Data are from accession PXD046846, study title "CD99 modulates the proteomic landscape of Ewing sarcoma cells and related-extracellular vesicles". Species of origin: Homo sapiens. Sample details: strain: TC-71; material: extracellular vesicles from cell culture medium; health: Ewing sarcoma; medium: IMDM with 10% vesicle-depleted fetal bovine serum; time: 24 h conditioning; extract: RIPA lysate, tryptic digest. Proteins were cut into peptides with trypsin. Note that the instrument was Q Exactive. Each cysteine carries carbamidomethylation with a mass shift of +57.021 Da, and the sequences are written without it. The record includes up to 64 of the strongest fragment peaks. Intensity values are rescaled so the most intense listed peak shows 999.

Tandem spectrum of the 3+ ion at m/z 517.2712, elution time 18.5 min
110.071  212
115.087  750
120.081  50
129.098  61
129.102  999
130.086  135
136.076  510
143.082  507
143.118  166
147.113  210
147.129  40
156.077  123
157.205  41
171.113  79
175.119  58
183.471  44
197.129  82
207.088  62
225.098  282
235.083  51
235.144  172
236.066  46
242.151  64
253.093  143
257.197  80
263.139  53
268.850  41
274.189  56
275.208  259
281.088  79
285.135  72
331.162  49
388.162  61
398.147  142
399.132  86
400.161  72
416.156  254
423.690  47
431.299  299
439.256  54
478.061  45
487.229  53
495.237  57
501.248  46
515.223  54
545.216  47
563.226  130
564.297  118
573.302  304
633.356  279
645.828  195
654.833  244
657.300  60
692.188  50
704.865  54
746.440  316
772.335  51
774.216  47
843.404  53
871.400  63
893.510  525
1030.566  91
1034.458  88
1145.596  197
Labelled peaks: 147.11: y1 +K, 275.21: y2 +K, 431.30: y4 +GV, 633.36: y6 +SD, 746.44: y7 +I, 893.51: y8 +F, 1030.57: y9 +H, 1145.60: y10 +N[+0.9840], 573.30: y10++, 654.83: y11++ +Y, 143.08: b2 +AA, 242.15: b3 +V, 657.30: b6 +YN[+0.9840]H, 129.10: y1-H2O, 130.09: y1-NH3, 257.20: y2-H2O, 564.30: y10-H2O++, 645.83: y11-H2O++, 115.09: a2, 143.12: int. AV-CO, 171.11: int. AV, 225.10: int. N[+0.9840]H-CO, 235.14: int. VY-CO, 253.09: int. N[+0.9840]H, 263.14: int. VY, 285.14: int. HF, 400.16: int. N[+0.9840]HF, 416.16: int. YN[+0.9840]H, 515.22: int. VYN[+0.9840]H, 563.23: int. YN[+0.9840]HF, 110.07: H immonium, 120.08: F immonium, 136.08: Y immonium
First choice: AAVYN[+0.9840]HFISDGVKK
Confidence in the match: 98%
Lower-ranked matches: none found
Mods: deamidation on N5
Precursor mass error: -1.2 ppm
Matched intensity: 81%
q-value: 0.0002
Order taken from the database: S9-D10, G11-V12